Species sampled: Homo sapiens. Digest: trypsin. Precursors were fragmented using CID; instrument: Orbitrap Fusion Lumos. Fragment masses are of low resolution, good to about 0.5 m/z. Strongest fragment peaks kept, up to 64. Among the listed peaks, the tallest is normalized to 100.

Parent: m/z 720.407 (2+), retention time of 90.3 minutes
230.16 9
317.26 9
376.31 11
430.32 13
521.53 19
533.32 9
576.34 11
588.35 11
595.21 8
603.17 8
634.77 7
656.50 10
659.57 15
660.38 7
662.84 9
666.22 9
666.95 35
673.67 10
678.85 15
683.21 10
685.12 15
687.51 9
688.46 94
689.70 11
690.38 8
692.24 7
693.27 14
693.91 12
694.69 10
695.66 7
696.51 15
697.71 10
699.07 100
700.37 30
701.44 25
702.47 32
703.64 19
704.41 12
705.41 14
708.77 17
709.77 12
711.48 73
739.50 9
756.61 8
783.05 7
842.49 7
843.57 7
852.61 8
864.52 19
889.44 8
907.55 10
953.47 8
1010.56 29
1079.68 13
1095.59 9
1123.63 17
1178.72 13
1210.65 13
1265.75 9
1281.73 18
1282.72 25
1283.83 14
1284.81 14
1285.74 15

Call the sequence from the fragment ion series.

The precursor ion at m/z 720.407 carries charge 2+, so its neutral mass is 1438.799 Da.

y fragments, read from the C-terminus, starting with one water and one proton (19.018):
y 576.34: +557.32 = a gap (residues unknown)
y 739.50: +163.16 = Y
y 852.61: +113.11 = L/I
y 953.47: +100.86 = T
y 1010.56: +57.09 = G
y 1123.63: +113.07 = L/I
Step from the last y ion to MH+: 316.18 = S with the terminal +229.16

For the b series, read from the N-terminus and start from a proton (1.007):
b1 317.26: +316.25 = S with the terminal +229.16
b2 430.32: +113.06 = L/I
b4 588.35: +158.03 = possibly A + S, or G + T (order not shown)
b6 864.52: +276.17 = possibly E + F, or E + M(+15.99), or L/I + Y (order not shown)
b8 1079.68: +215.16 = possibly N + T, or Q + S (order not shown)
b9 1178.72: +99.04 = V
b10 1265.75: +87.03 = S
(MH+ - H2O) less the final b ion: 156.05 = R

These steps get as far as (+229.16)-SLGTLY{215.16}VSR, leaving the gaps open. Any L could be I.

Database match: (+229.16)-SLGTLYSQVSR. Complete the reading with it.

215.16: SQ, 215.091 by calculation
Peptide mass: 1438.798 Da (calculated).

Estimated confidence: very high
Fragment assignments:
711.48,p-H2O++
1010.56,y9+
864.52,b6+
1123.63,y10+
1079.68,b8+
1178.72,b9+
430.32,b2+
588.35,b4+
576.34,y5+
1265.75,b10+
739.50,y6+
317.26,b1+
953.47,y8+
852.61,y7+